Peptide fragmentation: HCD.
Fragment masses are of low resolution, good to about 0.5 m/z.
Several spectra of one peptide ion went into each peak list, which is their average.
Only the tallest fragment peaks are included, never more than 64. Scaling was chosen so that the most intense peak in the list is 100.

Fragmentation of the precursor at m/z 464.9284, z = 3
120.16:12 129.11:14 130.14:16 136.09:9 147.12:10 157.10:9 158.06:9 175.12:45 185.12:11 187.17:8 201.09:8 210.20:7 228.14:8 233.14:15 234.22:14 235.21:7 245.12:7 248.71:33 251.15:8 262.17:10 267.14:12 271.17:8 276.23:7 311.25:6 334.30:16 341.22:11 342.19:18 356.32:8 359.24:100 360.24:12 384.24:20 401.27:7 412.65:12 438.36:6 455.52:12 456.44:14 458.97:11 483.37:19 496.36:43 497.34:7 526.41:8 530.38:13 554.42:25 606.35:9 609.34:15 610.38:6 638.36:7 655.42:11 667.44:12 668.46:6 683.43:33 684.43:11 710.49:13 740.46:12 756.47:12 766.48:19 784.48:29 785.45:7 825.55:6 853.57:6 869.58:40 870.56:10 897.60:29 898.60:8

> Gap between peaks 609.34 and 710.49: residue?
Peak-to-peak difference 101.15; matches threonine (T), residue mass 101.05.

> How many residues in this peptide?
It has 12 residues.

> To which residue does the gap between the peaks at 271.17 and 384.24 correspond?
A gap of 113.07 fits leucine or isoleucine (L/I), residue mass 113.08.

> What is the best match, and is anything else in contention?
  RNLVAETLHPSR | 99%

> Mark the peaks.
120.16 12 ?
129.11 14 a1
130.14 16 ?
136.09 9 b2^2
147.12 10 ?
157.10 9 ?
158.06 9 ?
175.12 45 y1
185.12 11 ?
187.17 8 ?
201.09 8 ?
210.20 7 ?
228.14 8 ?
233.14 15 ?
234.22 14 ?
235.21 7 ?
245.12 7 y2-NH3
248.71 33 y4^2
251.15 8 ?
262.17 10 y2
267.14 12 ?
271.17 8 b2
276.23 7 ?
311.25 6 ?
334.30 16 ?
341.22 11 y3-H2O
342.19 18 y3-NH3 or b6^2
356.32 8 a3
359.24 100 y3
360.24 12 y3 iso1
384.24 20 b3
401.27 7 ?
412.65 12 ?
438.36 6 ?
455.52 12 ?
456.44 14 ?
458.97 11 p-H2O^3
483.37 19 b4
496.36 43 y4
497.34 7 y4 iso1
526.41 8 a5
530.38 13 ?
554.42 25 b5
606.35 9 ?
609.34 15 y5
610.38 6 y5 iso1
638.36 7 ?
655.42 11 ?
667.44 12 ?
668.46 6 ?
683.43 33 b6
684.43 11 b6 iso1
710.49 13 y6
740.46 12 ?
756.47 12 ?
766.48 19 b7-H2O
784.48 29 b7
785.45 7 b7 iso1
825.55 6 ?
853.57 6 ?
869.58 40 ?
870.56 10 ?
897.60 29 b8
898.60 8 b8 iso1

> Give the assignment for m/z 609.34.
Ion y5 is the peak at m/z 609.34: the last 5 residues (LHPSR), charge 1+.

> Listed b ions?
b2, b3, b4, b5, b6, b7 and b8.

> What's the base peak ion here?
m/z 359.24: y3, the last 3 residues (PSR), charge 1+.

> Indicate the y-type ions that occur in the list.
y1, y2, y3, y4, y5 and y6.